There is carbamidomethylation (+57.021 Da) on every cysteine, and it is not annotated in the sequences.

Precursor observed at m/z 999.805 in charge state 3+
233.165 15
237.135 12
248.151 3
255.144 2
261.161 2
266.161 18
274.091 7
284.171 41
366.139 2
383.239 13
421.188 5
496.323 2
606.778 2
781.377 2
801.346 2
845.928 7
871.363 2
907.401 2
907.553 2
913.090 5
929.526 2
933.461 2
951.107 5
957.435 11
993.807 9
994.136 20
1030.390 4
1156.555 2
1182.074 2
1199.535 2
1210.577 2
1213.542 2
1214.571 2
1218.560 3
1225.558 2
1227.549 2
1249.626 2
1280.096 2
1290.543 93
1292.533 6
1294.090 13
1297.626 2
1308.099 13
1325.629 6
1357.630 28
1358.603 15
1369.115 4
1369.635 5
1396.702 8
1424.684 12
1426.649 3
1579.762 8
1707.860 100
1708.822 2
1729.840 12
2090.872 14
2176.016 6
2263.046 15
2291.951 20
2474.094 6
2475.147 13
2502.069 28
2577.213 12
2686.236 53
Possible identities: {"FLCTGGVSPYADPNTCRGDSGGPLIVHK with a sodium ion in place of a proton (+21.982 Da) (unlocalised)": 0.40}
Neutral mass: 2996.393 Da
Marked peaks: a2 (233.165); internal VH (237.135); b2 (261.161); y2-H2O (266.161); y2 (284.171); y3 (383.239); b3 (421.188); y4 (496.323); y16-NH3^2+ (845.928); y9 (907.553); y26^3+ (913.090); p-H2O^3+ (993.807); p-NH3^3+ (994.136); y25-H2O^2+ (1280.096); b12 (1290.543); b25^2+ (1308.099); b26^2+ (1357.630); y26^2+ (1369.115); y16 (1707.860); b19 (2090.872); y20 (2176.016); y21 (2263.046); b22 (2291.951); a24 (2474.094); b24 (2502.069); y25 (2577.213)

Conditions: Sample from Homo sapiens. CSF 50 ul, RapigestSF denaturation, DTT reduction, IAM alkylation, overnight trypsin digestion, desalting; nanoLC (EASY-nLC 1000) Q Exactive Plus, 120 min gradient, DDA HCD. Experimental condition: material: cerebrospinal fluid. The proteins were cleaved with trypsin. Charge deconvolution was applied to those fragments whose charge was readable.